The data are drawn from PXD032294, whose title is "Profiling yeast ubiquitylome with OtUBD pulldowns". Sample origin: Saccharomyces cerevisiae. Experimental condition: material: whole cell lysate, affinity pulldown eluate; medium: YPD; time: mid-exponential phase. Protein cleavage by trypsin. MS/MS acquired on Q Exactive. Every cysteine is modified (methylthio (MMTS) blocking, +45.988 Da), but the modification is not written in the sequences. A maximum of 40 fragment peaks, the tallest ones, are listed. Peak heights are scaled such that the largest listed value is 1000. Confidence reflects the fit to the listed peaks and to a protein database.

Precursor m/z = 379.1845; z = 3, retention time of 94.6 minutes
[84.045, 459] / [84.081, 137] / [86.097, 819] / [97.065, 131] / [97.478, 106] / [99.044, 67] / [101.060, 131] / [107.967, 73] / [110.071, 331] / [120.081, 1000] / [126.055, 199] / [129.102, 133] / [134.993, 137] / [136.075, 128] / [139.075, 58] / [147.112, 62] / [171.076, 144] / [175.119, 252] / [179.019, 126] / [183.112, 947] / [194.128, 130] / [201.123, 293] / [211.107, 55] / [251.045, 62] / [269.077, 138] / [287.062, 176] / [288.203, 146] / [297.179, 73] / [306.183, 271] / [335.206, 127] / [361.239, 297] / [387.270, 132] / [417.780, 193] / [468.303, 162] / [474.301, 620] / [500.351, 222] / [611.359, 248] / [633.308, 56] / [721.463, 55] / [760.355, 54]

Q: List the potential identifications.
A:
  EVFCHSLVR (confidence 99%)

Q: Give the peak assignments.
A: 175.119 = y1, 387.270 = y3, 474.301 = y4, 611.359 = y5, 306.183 = y5^2, 760.355 = y6, 297.179 = y5-H2O^2, 211.107 = b2-H2O, 201.123 = a2, 287.062 = int. CH, 84.045 = immonium E-H2O, 86.097 = immonium L/I, 110.071 = immonium H, 120.081 = immonium F

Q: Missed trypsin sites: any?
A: No, none.

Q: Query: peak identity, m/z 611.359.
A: Assignment for m/z 611.359: y5, i.e. the last 5 residues (HSLVR), charge 1+.

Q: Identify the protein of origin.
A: Valine--tRNA ligase, mitochondrial (VAS1, P07806), residues 689 to 697.